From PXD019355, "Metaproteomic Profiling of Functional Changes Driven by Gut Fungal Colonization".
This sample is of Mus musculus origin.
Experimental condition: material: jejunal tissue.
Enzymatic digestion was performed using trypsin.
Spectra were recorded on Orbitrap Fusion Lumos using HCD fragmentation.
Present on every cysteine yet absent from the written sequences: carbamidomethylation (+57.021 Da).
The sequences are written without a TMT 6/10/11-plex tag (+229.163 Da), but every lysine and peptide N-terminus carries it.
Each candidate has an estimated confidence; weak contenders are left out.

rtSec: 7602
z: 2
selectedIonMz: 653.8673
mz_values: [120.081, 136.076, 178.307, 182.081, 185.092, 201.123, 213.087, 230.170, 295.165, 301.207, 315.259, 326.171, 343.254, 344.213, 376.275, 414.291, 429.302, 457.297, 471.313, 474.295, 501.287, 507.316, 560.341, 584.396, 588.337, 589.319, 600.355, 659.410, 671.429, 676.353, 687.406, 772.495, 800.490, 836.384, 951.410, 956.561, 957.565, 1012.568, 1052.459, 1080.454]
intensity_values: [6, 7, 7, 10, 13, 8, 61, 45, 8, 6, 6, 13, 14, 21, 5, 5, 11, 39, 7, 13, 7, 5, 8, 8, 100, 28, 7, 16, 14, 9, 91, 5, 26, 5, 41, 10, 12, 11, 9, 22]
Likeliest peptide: NIMVIPDLY - confident
Mods: only the fixed ones
Chemical formula: C58[13C]4H100N11[15N]O16S
Precursor mass error: -0.4 ppm
Intensity explained: 66%
Source protein: Glutamate dehydrogenase 1, mitochondrial (Glud1, P26443)
Location: 421-429
Organism: Mus musculus
Cleavage: one end was not made by the enzyme
Explained peaks:
b3: 588.337
b4: 687.406
internal PD: 213.087
cleaved tag: 230.170
b2: 457.297
b5: 800.490
b1: 344.213
a4: 659.410
internal PD-CO: 185.092
internal IPD: 326.171
a2: 429.302
b7: 1012.568
y1: 182.081
a3: 560.341
y2: 295.165
immonium Y: 136.076
a5: 772.495